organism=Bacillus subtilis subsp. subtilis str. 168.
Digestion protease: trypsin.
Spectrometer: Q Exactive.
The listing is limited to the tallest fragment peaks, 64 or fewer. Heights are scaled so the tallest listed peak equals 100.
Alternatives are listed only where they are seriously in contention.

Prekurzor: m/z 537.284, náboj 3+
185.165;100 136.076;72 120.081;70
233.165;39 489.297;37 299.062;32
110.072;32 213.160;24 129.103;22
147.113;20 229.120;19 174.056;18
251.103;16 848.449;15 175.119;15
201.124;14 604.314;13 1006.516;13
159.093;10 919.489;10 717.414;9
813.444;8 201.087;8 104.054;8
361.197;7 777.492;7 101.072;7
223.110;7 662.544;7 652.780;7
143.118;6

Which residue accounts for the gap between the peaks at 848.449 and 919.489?
Observed difference: 71.040. Matching residue: alanine (A). Residue mass: 71.037.

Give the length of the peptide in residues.
Residues: 13.

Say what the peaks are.
147.11 → y1
489.30 → y3
604.31 → y4
717.41 → y5
848.45 → y6
919.49 → y7
213.16 → b2
1006.52 → b9
129.10 → y1-H2O
185.17 → a2
201.12 → int. ID-CO
223.11 → int. YS-CO
229.12 → int. ID
251.10 → int. YS
104.05 → imm M
136.08 → imm Y
159.09 → imm W

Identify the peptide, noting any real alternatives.
* VIIDYSAMIDWRK, 0.99

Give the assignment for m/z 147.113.
Ion: y1. m/z: 147.113. Corresponds to the last residue (K), charge 1+.

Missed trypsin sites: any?
1 in total, after R12.

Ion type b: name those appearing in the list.
b2 and b9.